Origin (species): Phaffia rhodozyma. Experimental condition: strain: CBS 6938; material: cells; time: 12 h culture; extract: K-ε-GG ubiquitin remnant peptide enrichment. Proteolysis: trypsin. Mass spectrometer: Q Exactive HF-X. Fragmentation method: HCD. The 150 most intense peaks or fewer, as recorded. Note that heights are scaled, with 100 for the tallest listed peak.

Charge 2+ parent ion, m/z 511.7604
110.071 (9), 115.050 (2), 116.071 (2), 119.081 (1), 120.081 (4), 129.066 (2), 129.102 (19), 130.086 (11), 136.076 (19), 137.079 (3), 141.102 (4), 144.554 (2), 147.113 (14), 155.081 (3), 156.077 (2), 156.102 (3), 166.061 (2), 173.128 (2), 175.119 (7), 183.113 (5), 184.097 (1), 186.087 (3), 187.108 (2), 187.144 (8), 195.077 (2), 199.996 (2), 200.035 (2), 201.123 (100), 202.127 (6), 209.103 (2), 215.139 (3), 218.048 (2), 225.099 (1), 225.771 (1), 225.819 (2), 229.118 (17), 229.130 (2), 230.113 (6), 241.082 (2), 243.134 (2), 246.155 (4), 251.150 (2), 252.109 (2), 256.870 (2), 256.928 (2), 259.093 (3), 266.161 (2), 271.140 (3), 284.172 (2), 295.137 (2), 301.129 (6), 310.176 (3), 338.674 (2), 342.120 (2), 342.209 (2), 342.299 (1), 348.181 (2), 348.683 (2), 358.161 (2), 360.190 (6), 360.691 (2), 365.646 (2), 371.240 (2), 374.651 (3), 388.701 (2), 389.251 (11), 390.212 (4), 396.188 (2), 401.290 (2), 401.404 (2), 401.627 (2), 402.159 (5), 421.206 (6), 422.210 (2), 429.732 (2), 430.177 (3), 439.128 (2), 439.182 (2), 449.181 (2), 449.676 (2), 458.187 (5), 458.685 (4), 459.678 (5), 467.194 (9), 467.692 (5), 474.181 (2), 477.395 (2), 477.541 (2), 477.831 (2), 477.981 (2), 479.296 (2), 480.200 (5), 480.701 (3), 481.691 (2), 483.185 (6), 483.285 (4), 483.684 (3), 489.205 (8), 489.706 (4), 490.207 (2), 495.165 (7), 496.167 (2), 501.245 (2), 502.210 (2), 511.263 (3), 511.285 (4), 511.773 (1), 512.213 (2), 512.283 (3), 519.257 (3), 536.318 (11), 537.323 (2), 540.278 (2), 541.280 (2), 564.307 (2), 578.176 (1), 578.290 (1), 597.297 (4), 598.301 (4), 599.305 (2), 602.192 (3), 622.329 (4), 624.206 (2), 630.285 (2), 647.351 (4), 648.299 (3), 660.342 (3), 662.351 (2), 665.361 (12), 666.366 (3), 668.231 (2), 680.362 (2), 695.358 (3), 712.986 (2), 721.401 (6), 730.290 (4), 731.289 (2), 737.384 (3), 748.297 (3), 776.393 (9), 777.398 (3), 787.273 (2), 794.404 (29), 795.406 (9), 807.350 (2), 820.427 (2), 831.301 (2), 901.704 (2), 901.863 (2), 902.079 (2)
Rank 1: DIEEFK[GG]K 0.99
Modifications: a diglycine remnant of ubiquitin on K6 | Formula: C45H71N11O16 | Error: -1.7 ppm | Matched intensity: 45% | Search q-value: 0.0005 | Protein match: Uncharacterized conserved protein (A0A0F7SS30) | Residues: 406-412 | Species: Phaffia rhodozyma | Observed mass: 1021.506 Da
What each peak is:
* 120.08 = imm. F
* 129.10 = y1-H2O
* 130.09 = y1-NH3
* 147.11 = y1
* 201.12 = a2
* 202.13 = a2 iso1
* 215.14 = internal IE-CO
* 229.12 = b2
* 241.08 = internal EE-H2O
* 243.13 = internal IE
* 259.09 = internal EE
* 358.16 = b3
* 371.24 = y2-H2O
* 388.70 = y5-H2O++
* 389.25 = y2
* 390.21 = internal FK[GG]
* 501.25 = internal EFK[GG]-H2O
* 519.26 = internal EFK[GG]
* 536.32 = y3
* 537.32 = y3 iso1
* 647.35 = y4-H2O
* 648.30 = internal EEFK[GG]
* 665.36 = y4
* 666.37 = y4 iso1
* 776.39 = y5-H2O
* 777.40 = y5-H2O iso1
* 794.40 = y5
* 795.41 = y5 iso1